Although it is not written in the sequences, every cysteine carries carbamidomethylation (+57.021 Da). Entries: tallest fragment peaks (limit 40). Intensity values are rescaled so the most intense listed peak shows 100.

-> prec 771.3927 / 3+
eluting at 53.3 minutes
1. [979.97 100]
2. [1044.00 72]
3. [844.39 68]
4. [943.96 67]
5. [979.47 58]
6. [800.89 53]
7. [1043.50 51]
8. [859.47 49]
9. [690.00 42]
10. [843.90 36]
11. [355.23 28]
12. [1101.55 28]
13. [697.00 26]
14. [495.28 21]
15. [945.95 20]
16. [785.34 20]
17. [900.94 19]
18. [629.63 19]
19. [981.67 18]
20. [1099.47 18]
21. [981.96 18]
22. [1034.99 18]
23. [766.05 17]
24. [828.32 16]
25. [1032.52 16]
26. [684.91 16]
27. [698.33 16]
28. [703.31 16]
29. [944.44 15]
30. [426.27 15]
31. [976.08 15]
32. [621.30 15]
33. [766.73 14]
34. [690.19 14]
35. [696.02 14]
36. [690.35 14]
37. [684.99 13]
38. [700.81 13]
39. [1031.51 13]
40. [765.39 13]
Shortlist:
1) ILQASLSSLCHAGDPNFNIVR (0.90)
Modifications: only the fixed ones
Calculated monoisotopic mass: 2311.1743 Da
Bond coverage: 6 of 20
Residues the ladder does not order: S5-L6, S7-A12, G13-D14, P15-R21
Peak identities:
979.97: y18^2+i
1044.00: y19^2+i
844.39: y15^2+i
943.96: y17^2
979.47: y18^2
1043.50: y19^2
859.47: y7
843.90: y15^2
355.23: b3
495.28: b5-18
1034.99: y19-17^2
426.27: b4
1031.51: y9
765.39: precursor-18^3

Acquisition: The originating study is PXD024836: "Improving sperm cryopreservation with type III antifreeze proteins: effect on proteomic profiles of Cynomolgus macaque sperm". Recorded for this sample: organism: Macaca fascicularis; material: sperm. Enzymatic digestion was performed using trypsin. The data come from timsTOF Pro.